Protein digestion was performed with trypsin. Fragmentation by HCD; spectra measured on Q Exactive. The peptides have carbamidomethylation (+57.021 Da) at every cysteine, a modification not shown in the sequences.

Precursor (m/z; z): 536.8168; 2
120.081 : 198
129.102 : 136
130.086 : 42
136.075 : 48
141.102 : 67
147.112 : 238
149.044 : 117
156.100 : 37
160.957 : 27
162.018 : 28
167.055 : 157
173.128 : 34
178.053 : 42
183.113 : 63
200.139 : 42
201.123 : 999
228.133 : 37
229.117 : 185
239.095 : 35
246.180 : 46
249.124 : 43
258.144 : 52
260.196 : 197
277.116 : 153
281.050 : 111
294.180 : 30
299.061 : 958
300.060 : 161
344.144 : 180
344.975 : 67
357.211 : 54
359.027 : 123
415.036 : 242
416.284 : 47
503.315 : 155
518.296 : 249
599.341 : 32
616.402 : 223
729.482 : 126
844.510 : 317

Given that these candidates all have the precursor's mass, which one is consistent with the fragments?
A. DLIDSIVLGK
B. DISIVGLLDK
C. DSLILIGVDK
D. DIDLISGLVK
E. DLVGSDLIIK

D, that is, DIDLISGLVK.

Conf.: 0.99
Ions assigned: y1 +K at 147.11 | y2 +V at 246.18 | y4 +GL at 416.28 | y5 +S at 503.32 | y6 +I at 616.40 | y7 +L at 729.48 | y8 +D at 844.51 | b2 +DI at 229.12 | b3 +D at 344.14 | y1-H2O at 129.10 | y1-NH3 at 130.09 | a2 at 201.12 | internal ISG at 258.14 | internal SGLV at 357.21